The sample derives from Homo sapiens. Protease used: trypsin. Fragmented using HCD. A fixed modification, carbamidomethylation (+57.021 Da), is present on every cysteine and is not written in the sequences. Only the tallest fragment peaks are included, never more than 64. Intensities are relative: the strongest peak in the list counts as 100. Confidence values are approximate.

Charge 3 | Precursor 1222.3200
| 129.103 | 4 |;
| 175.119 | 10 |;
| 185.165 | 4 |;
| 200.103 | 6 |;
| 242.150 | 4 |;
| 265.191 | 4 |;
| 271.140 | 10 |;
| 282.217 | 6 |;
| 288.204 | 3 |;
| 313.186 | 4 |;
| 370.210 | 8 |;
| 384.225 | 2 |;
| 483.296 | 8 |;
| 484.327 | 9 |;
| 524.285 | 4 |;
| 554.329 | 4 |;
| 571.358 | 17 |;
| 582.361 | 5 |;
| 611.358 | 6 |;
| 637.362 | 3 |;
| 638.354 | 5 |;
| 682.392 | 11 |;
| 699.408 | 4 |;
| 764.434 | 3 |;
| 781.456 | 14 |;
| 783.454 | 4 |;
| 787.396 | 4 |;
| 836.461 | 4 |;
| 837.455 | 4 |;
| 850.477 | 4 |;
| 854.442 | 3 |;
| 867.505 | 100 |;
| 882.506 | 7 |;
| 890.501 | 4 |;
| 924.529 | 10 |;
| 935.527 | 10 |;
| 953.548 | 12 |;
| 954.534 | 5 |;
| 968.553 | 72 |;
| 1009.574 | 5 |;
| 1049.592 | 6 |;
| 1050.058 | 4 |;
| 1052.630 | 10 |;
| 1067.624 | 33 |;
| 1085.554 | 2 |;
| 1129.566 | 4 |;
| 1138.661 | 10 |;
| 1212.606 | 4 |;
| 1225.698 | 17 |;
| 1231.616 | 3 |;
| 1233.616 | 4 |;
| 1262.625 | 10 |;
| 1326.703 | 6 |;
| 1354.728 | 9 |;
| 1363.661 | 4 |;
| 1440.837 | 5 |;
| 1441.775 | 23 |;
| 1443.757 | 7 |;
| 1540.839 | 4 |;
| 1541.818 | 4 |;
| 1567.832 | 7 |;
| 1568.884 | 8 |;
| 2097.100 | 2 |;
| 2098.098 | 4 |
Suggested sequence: AQAVLQAVTAVQTANTPLSGTTVSESAVTPAQSPVLR selected as M+1 [medium, 75%] / AQAVLQAVTAVQTAN(deam)TPLSGTTVSESAVTPAQSPVLR [very low, 10%] / AQAVLQAVTAVQ(deam)TANTPLSGTTVSESAVTPAQSPVLR [very low, 5%]
Species: Homo sapiens | Precursor neutral mass: 3663.938 Da (M+1 peak)
Fragment annotation under the best match:
* 175.119 = y1
* 288.204 = y2
* 484.327 = y4
* 571.358 = y5
* 699.408 = y6
* 867.505 = y8
* 968.553 = y9
* 1067.624 = y10
* 1138.661 = y11
* 1225.698 = y12
* 1354.728 = y13
* 1441.775 = y14
* 1540.839 = y15
* 2097.100 = y21
* 200.103 = b2
* 271.140 = b3
* 370.210 = b4
* 483.296 = b5
* 611.358 = b6
* 682.392 = b7
* 781.456 = b8
* 882.506 = b9
* 953.548 = b10
* 1052.630 = b11
* 1567.832 = b16
* 554.329 = y5-17
* 850.477 = y8-17
* 1049.592 = y10-18
* 764.434 = b8-17
* 935.527 = b10-18
* 242.150 = int LQ
* 313.186 = int LQA
* 2098.098 = y21 iso1